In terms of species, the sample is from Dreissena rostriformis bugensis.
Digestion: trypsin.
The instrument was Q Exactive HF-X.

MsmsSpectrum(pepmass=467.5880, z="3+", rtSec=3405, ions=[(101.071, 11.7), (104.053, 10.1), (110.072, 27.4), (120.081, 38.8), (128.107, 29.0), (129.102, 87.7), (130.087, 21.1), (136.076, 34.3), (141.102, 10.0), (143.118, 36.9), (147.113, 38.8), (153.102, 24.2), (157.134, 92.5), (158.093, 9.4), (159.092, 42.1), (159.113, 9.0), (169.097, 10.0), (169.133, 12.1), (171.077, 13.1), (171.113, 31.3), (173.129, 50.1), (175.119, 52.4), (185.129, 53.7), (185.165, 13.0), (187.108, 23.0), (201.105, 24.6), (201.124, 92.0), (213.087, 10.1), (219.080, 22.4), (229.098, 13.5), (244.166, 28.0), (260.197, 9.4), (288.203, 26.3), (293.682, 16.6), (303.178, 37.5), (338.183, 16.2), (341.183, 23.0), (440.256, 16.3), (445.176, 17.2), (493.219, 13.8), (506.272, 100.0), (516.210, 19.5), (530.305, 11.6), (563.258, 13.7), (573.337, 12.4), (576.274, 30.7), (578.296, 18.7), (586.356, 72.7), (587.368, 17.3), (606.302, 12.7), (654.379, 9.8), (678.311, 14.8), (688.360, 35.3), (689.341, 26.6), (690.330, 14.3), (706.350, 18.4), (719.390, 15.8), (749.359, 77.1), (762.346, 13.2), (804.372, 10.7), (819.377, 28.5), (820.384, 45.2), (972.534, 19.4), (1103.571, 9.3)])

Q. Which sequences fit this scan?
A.
#1 VTPMTDAVPDKVK (99%)

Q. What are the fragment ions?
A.
m/z 104.05: immonium M
m/z 129.10: y1-H2O
m/z 130.09: y1-NH3
m/z 147.11: y1
m/z 173.13: a2
m/z 201.12: b2
m/z 293.68: y5++
m/z 578.30: b11++
m/z 586.36: y5
m/z 972.53: y9
m/z 1103.57: y10

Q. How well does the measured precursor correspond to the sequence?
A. Error in ppm: +2.9 (calculated m/z 467.5866).

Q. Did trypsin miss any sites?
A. 1 altogether: after K11.

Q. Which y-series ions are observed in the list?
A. y1, y5, y9 and y10.

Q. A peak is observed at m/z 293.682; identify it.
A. m/z 293.682 is labelled y5++, which refers to the last 5 residues (PDKVK), charge 2+.